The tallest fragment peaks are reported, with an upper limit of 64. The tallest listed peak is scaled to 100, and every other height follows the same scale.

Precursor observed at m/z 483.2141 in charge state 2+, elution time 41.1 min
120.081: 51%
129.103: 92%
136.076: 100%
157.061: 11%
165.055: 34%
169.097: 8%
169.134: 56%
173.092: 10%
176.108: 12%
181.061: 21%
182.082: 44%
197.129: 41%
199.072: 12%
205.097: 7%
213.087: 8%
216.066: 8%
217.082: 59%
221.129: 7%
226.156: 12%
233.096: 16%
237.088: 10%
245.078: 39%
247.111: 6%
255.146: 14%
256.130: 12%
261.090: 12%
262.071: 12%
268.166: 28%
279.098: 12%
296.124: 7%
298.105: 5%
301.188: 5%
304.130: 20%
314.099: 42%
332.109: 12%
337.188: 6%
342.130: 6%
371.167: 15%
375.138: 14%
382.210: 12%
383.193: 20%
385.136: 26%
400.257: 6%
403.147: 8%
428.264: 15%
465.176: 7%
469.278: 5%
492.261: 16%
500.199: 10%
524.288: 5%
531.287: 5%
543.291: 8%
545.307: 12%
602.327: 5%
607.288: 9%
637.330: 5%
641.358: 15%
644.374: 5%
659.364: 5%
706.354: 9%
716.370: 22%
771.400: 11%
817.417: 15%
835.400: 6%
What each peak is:
- y(1) +Y, 182.082
- y(2) +N, 296.124
- b(2) +DE, 245.078
- b(3) +S, 332.109
- b(4) +A, 403.147
- b(5) +P, 500.199
- y(2)-NH3, 279.098
- b(3)-H2O, 314.099
- b(4)-H2O, 385.136
- a(2), 217.082
- int(SAP), 256.130
- int(APV), 268.166
- int(PVAN), 382.210
- Imm-Y, 136.076
Shortlist: {"DESAPVANY": "99%"}
Modifications: none
Monoisotopic mass: 964.4138 Da
Precursor error: -0.1 ppm
Explained intensity: 36%
Backbone bonds with an ion: 6 of 8
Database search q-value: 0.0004
Protein match: Nephrocystin-1 (NPHP1, O15259)
Position in protein: 70-78
Neutral mass: 964.414 Da

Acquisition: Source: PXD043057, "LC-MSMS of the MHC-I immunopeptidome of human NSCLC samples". The sample is from Homo sapiens. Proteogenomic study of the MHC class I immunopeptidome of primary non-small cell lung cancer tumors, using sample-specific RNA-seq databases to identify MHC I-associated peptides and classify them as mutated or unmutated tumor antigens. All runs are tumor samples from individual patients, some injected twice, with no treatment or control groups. Experimental condition: material: lung tumor tissue; clinical group: non-small cell lung carcinoma; extract: MHC class I immunoprecipitation (W6/32), eluted peptides. These peptides were analyzed without prior protease digestion. Instrument used: orbitrap.